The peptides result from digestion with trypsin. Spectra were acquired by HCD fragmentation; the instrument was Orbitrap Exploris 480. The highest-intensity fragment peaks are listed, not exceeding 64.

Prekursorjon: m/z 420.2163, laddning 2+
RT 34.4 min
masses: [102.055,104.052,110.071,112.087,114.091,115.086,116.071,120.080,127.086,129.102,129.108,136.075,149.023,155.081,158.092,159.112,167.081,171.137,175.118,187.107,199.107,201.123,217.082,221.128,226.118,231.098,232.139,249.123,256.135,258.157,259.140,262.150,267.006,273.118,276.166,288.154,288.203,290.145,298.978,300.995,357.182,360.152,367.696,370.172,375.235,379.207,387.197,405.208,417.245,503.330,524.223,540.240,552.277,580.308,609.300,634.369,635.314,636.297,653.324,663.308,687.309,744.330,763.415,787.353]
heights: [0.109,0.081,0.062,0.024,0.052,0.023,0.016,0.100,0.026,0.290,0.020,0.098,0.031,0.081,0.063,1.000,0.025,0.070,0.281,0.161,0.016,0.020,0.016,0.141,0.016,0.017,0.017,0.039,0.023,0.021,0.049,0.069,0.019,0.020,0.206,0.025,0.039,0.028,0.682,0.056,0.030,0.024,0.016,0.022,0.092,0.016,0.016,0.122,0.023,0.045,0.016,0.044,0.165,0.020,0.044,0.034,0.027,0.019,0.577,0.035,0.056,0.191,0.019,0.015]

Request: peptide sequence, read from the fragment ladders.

The neutral mass calculated from the precursor m/z 420.2163 and charge 2+ is 838.418 Da.

y series from the C-terminal end, starting value H2O + H+ (19.018):
y1 175.118: +156.100 = R
y2 276.166: +101.048 = T
y3 405.208: +129.042 = E
y4 552.277: +147.069 = F
y5 653.324: +101.047 = T
Delta mass, final y ion to intact peptide (MH+): 186.10 = a gap consistent with S + V

Take a proton (1.007) as the start and read the b series from the N-terminus:
b2 187.107: +186.100 = a gap consistent with S + V
b3 288.154: +101.047 = T

Result: [gap 186.100]TFETR, incomplete where a mass is shown.

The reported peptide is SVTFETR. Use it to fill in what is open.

186.100 = SV (calculated 186.100)
Calculated mass 838.418 Da; observed 838.418 Da.

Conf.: very strong, 99%
Peak annotations:
- 175.118: y1+
- 276.166: y2+
- 405.208: y3+
- 552.277: y4+
- 653.324: y5+
- 187.107: b2+
- 288.154: b3+
- 158.092: y1-NH3+
- 258.157: y2-H2O+
- 259.140: y2-NH3+
- 387.197: y3-H2O+
- 635.314: y5-H2O+
- 636.297: y5-NH3+
- 367.696: y6-H2O++
- 159.112: a2+
- 201.123: int VT
- 221.128: int TF-CO
- 231.098: int ET
- 249.123: int TF
- 102.055: imm E
- 112.087: imm R-NH3
- 120.080: imm F